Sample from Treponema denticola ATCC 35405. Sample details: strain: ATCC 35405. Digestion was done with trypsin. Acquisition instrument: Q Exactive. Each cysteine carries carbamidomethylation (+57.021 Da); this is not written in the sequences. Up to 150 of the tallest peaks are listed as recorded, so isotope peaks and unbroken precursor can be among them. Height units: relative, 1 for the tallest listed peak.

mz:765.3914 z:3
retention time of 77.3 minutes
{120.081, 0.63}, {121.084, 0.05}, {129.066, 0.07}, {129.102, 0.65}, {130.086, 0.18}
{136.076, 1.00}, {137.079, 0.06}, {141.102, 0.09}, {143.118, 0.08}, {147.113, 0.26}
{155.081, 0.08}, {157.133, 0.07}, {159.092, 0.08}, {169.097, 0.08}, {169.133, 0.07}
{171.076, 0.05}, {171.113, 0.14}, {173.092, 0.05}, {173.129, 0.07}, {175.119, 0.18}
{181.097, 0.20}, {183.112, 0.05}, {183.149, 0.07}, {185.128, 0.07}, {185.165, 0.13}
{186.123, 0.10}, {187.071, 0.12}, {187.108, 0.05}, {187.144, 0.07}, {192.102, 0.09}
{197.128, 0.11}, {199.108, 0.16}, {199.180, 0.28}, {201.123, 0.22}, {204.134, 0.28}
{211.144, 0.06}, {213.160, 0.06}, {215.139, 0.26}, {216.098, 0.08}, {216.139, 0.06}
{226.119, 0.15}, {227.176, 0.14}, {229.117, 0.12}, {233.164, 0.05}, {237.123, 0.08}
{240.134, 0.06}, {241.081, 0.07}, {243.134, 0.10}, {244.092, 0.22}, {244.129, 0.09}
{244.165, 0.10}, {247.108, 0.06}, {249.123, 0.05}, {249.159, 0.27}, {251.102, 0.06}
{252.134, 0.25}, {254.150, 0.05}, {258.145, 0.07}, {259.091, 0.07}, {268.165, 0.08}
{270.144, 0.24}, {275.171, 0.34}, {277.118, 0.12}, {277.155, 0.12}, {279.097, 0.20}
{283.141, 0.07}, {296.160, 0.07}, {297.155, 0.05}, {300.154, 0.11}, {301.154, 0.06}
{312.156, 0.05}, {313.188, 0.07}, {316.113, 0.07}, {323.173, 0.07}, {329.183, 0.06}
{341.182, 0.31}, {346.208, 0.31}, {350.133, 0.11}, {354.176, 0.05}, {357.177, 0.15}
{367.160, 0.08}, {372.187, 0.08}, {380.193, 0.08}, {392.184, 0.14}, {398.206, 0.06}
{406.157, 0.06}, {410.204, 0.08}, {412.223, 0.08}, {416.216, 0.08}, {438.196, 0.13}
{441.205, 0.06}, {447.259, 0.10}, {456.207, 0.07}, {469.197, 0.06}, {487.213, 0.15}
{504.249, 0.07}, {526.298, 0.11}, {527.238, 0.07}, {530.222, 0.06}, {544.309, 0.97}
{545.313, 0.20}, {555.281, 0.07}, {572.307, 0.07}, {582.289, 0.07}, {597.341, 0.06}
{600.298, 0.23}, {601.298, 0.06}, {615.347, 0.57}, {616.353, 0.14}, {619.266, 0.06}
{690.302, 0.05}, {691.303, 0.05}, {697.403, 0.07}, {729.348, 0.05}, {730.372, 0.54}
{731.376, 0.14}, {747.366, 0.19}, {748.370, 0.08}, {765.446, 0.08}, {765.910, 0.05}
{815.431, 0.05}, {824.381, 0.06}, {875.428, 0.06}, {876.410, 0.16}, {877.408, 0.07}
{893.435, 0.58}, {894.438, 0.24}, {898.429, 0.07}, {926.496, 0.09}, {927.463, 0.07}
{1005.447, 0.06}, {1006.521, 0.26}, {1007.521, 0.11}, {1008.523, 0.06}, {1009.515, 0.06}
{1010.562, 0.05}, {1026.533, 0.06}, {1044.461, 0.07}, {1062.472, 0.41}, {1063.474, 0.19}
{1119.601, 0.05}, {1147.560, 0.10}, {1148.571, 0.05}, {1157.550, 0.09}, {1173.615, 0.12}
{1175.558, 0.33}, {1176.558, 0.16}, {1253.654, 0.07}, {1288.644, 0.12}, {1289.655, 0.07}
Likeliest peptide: DKGADLFEEGLIIYDAPTAAGK
ID confidence: secure
Runners-up: n/a
Modified residues: none
Molecular formula: C103H160N24O35
Theoretical neutral mass: 2293.1478 Da
Error: +2.0 ppm
Matched intensity: 78%
Cleavages seen: 20 of 21
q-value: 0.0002
Protein match: Flavodoxin (TDE_0163, Q73RC7)
Position in protein: 112-133
Organism: Treponema denticola
Order not shown by the fragments: D1-K2
Explained peaks: immonium F (120.081), immonium F M+1 (121.084), int GA (129.066), y1-H2O (129.102), y1-NH3 (130.086), immonium Y (136.076), immonium Y M+1 (137.079), int AP-CO (141.102), int GL-CO (143.118), y1 (147.113), int TA-H2O (155.081), int AP (169.097), int GL (171.113), int TA (173.092), int PT-H2O (181.097), y2-H2O (186.123), int AD (187.071), y2-NH3 (187.108), int PT (199.108), int LI-CO (199.180), int DL-CO (201.123), y2 (204.134), b2-H2O (226.119), int LI (227.176), int DL (229.117), int EE-H2O (241.081), int GAD (244.092), b2 (244.129), int FE-CO (249.123), int IY-CO (249.159), int YD-CO (251.102), int APT-H2O (252.134), y3-NH3 (258.145), int EE (259.091), int APT (270.144), y3 (275.171), int FE (277.118), int IY (277.155), int YD (279.097), b3-H2O (283.141), int ADL (300.154), b3 (301.154), int EEG (316.113), y4-NH3 (329.183), int APTA (341.182), y4 (346.208), int YDA (350.133), b4-H2O (354.176), y8-NH3++ (357.177), b4 (372.187), int IYD (392.184), int PTAAG (398.206), int FEE (406.157), y5 (447.259), b5 (487.213), y6-H2O (526.298), y6 (544.309), y6 M+1 (545.313), a6 (572.307), b6-H2O (582.289), y7-H2O (597.341), b6 (600.298), b6 M+1 (601.298), y7 (615.347), y7 M+1 (616.353), y8 (730.372), y8 M+1 (731.376), b7 (747.366), b7 M+1 (748.370), y9-H2O (875.428), b8 (876.410), b8 M+1 (877.408), y9 (893.435), y9 M+1 (894.438), b9 (1005.447), y10 (1006.521), y10 M+1 (1007.521), y10 M+2 (1008.523), b10-H2O (1044.461), b10 (1062.472), b10 M+1 (1063.474), y11 (1119.601), a11 (1147.560), a11 M+1 (1148.571), b11-H2O (1157.550), b11 (1175.558), b11 M+1 (1176.558), b12 (1288.644), b12 M+1 (1289.655)